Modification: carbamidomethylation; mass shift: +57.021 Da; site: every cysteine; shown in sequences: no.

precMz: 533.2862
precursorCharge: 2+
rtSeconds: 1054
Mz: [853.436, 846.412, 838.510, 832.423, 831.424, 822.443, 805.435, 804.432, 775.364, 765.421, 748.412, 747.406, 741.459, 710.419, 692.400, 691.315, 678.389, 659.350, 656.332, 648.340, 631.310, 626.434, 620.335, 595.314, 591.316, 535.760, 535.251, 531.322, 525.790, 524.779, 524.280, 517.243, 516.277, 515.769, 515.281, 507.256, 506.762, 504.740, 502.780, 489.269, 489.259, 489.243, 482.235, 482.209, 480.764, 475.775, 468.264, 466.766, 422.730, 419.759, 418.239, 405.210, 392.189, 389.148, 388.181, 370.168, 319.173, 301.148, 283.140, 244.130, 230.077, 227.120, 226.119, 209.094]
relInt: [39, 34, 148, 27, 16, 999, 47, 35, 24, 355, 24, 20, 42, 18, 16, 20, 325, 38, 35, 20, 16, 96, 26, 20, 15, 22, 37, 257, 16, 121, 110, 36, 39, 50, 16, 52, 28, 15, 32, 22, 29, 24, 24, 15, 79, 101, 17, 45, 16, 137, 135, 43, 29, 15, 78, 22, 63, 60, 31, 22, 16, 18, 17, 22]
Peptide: DKGSFIVSGR
Confidence: confident, 99%
Modified residues: none; Formula: C46H76N14O15; Calculated mass: 1064.5615 Da; Mass error: -3.4 ppm; Matched intensity: 69%; Cleavages seen: 7 of 9; Observed mass: 1064.558 Da; Order taken from the database: S8-R10
Fragment ions: 226.119 -> b2-H2O+, 244.130 -> b2+, 283.140 -> b3-H2O+, 301.148 -> b3+, 319.173 -> y3+, 370.168 -> b4-H2O+, 388.181 -> b4+, 405.210 -> int(GSFI), 418.239 -> y4+, 466.766 -> y9-H2O++, 475.775 -> y9++, 507.256 -> a5+, 517.243 -> b5-H2O+, 524.280 -> p-H2O++, 524.779 -> p-NH3++, 531.322 -> y5+, 535.251 -> b5+, 620.335 -> a6+, 631.310 -> b6-NH3+, 648.340 -> b6+, 678.389 -> y6+, 747.406 -> b7+, 765.421 -> y7+, 804.432 -> y8-H2O+, 822.443 -> y8+

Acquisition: Species of origin: Flavobacterium sp. F52. Proteins were digested with trypsin. These spectra were measured on Orbitrap Fusion.